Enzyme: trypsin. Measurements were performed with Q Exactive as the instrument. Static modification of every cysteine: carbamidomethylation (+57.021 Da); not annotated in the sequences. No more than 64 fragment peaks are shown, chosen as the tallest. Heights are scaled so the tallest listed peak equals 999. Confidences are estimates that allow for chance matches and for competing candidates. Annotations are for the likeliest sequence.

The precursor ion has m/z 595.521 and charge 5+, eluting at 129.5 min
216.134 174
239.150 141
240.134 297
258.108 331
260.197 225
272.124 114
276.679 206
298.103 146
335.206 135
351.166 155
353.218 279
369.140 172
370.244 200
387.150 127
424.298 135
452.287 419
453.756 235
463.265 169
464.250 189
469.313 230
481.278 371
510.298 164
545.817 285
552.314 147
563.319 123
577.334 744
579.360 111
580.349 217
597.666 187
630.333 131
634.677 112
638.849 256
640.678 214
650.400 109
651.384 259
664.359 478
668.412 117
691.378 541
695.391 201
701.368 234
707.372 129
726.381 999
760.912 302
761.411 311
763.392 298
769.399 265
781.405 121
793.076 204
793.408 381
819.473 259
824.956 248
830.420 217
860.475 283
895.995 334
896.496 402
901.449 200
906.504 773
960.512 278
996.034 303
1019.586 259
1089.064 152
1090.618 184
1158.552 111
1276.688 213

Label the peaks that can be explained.
216.134  SK internal
239.150  b2-H2O
240.134  b2-NH3
258.108  AEG internal
260.197  y2
272.124  AEA internal
353.218  b3-NH3
370.244  b3
387.150  AEGE internal
452.287  b4-NH3
453.756  y8++
469.313  b4
510.298  y9++
545.817  y10++
577.334  y5
579.360  b5-H2O
580.349  b5-NH3
597.666  y17+++
630.333  y12-NH3++
638.849  y12++
640.678  y18+++
650.400  b6-H2O
651.384  b6-NH3
664.359  y19+++
668.412  b6
691.378  y6
695.391  y13++
707.372  y20+++
726.381  y21+++
760.912  y14++
761.411  y14++ 13C
769.399  y22+++
793.076  y23+++
793.408  y23+++ 13C
819.473  y7
824.956  y15++
860.475  y16++
895.995  y17++
896.496  y17++ 13C
906.504  y8
960.512  y18++
996.034  y19++
1019.586  y9
1089.064  y21++
1090.618  y10
1276.688  y12

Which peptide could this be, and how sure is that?
QKIVQAEGEAEAAKMLGEALSKNPGYIK
Reliability: near certain, 99%

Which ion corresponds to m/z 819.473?
m/z 819.473 is due to y7, that is, the last 7 residues (KNPGYIK), charge 1+.

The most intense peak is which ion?
The m/z 726.381 peak is y21+++, meaning the last 21 residues (GEAEAAKMLGEALSKNPGYIK), charge 3+.

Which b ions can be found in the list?
b3, b4 and b6.